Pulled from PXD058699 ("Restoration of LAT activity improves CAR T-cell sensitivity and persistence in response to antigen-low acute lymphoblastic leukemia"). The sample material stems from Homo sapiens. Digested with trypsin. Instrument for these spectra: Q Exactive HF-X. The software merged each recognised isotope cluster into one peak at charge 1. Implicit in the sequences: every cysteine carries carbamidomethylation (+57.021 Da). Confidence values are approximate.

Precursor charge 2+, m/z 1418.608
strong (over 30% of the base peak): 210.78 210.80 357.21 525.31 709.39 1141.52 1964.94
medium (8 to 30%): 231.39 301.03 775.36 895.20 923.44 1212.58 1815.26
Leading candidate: STSPSDSLPCSLAGS[Phospho]PAPS[Phospho]PAPSPAPAGL
Est. probability: 40%
Alternative assignments: STSPSDSLPCS[Phospho]LAGSPAPS[Phospho]PAPSPAPAGL (10%); none of these (50%)
The peaks do not settle the modification site.
Marked peaks, taking the likeliest candidate:
  357.21 y4
  525.31 y6
  709.39 y8
  1141.52 y12
  1212.58 y13
  775.36 b8